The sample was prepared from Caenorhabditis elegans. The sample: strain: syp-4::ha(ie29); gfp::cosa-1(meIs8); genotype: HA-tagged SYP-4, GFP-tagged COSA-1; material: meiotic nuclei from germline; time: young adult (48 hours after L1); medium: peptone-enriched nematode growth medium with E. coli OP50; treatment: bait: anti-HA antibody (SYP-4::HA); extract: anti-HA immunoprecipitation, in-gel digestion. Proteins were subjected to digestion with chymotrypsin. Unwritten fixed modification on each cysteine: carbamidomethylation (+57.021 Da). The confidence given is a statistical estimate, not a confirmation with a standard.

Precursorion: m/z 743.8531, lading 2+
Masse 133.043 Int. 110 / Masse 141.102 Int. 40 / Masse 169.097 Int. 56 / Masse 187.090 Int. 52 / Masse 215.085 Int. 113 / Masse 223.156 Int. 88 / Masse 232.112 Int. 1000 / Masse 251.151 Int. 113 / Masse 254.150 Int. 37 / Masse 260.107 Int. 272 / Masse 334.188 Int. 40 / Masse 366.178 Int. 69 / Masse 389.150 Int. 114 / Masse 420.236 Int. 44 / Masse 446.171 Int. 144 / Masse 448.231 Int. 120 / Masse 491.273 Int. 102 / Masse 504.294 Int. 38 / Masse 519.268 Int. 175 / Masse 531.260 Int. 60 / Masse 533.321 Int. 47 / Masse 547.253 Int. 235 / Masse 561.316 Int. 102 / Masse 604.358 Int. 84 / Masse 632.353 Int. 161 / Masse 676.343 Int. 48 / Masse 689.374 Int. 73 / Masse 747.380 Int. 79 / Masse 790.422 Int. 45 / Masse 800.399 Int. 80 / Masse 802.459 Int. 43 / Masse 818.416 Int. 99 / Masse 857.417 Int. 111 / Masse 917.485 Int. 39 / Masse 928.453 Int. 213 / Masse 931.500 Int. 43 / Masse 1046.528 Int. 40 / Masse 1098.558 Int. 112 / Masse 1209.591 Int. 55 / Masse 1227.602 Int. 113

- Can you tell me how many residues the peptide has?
  Its length is 14 residues.

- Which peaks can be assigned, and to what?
  547.253 is y4+, 800.399 is y7+, 857.417 is y8+, 928.453 is y9+, 1098.558 is y11+, 1227.602 is y12+, 260.107 is b2+, 389.150 is b3+, 446.171 is b4+, 1209.591 is y12-H2O+, 133.043 is a1+, 232.112 is a2+, 223.156 is int. HI-CO, 251.151 is int. HI, 254.150 is int. GPV, 334.188 is int. PVH, 366.178 is int. HID

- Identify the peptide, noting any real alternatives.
  CVEGIAGGPVHIDY
Confidence in the match: confident, 99%